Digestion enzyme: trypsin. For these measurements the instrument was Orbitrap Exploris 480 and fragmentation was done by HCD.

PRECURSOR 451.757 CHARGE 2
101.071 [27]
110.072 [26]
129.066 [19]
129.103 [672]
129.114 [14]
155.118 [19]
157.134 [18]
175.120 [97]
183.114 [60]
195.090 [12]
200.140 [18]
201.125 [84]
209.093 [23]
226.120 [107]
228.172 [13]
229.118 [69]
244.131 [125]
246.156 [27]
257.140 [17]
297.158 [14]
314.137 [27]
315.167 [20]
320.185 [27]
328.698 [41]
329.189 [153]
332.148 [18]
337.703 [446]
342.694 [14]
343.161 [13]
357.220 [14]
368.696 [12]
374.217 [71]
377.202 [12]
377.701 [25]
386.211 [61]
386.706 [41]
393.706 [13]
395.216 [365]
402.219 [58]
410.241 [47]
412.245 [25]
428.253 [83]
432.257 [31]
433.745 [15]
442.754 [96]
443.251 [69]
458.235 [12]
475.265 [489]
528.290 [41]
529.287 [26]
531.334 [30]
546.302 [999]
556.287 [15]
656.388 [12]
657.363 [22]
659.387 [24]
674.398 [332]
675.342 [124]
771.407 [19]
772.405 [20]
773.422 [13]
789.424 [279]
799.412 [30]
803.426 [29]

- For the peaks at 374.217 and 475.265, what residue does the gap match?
  Observed difference: 101.048. Matching residue: threonine (T). Residue mass: 101.048.

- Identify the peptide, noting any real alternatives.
  LDKATQAR
How sure: 0.99

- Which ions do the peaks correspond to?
  546.30 y5
475.27 y4
337.70 y6++
395.22 y7++
674.40 y6
789.42 y7
329.19 y6-NH3++
244.13 int(DK)
175.12 y1
442.75 p-H2O++
201.13 a2
428.25 b4
374.22 y3
229.12 b2
386.21 y7-H2O++
410.24 b4-H2O
528.29 y5-H2O
328.70 y6-H2O++
386.71 y7-NH3++
101.07 immonium Q
246.16 y2
657.36 b6
315.17 int(DKA)
772.41 y7-NH3
200.14 int(KA)
129.11 immonium R
458.24 y4-NH3
656.39 y6-H2O

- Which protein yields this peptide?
  ATP synthase subunit alpha (atpA, A0A6N7IV09, Desulfofundulus thermobenzoicus), residues 408 to 415; the same sequence is also encoded elsewhere (other genes: 1).